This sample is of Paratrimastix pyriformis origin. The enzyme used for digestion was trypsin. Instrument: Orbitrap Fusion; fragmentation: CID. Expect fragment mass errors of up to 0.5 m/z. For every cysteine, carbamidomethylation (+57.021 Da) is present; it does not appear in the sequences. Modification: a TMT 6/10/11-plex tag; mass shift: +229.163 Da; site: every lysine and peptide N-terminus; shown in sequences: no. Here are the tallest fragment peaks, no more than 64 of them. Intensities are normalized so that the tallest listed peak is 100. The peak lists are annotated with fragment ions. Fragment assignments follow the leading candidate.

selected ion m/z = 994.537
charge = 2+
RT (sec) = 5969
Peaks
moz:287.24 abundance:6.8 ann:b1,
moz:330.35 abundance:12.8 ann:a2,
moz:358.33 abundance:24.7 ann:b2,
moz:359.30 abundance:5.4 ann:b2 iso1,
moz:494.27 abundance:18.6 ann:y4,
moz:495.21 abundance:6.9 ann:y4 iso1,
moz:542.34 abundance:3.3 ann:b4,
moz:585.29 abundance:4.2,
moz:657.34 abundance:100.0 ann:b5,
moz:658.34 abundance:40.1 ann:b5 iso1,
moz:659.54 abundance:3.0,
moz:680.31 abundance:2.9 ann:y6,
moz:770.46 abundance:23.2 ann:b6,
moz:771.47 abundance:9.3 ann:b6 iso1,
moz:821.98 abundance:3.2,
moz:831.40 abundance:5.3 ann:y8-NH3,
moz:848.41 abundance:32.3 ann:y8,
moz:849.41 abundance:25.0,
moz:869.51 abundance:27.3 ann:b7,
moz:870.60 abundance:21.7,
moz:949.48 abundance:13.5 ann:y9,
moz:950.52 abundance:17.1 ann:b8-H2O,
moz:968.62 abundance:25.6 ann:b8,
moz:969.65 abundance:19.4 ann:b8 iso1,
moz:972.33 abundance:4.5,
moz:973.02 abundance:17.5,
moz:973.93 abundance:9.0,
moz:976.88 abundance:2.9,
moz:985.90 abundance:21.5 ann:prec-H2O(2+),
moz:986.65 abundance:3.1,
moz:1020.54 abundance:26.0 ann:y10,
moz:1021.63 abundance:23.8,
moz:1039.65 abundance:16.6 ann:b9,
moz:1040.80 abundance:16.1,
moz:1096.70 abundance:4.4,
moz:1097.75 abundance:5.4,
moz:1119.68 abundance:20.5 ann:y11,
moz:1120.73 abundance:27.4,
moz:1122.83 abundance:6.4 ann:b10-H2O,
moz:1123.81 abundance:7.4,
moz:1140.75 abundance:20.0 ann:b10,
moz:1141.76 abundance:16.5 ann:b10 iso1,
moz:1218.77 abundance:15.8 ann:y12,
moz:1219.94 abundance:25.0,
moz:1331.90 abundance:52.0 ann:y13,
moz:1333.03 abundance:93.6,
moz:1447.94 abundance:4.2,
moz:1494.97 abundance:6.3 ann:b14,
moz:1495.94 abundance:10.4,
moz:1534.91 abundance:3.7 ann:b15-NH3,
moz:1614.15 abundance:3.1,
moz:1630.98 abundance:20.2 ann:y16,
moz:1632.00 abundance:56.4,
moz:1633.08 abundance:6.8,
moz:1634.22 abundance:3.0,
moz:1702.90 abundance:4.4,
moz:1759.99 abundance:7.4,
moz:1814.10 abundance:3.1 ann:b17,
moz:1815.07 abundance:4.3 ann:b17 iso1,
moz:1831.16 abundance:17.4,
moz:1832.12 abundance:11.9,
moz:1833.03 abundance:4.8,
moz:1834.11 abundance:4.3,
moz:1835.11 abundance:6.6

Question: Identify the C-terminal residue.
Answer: Arginine (R)

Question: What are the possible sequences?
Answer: GAPSDIVVATPAGEGVYR
Chance of being right: 0.99

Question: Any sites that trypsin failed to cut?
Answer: No, none.

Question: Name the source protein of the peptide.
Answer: Nodal modulator 3 (PAPYR_3891, A0ABQ8UQM5), residues 664 to 681.

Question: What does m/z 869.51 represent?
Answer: The peak at m/z 869.51 is the ion b7, which here means the first 7 residues (GAPSDIV), charge 1+.

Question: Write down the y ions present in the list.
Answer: y4, y6, y8, y9, y10, y11, y12, y13 and y16.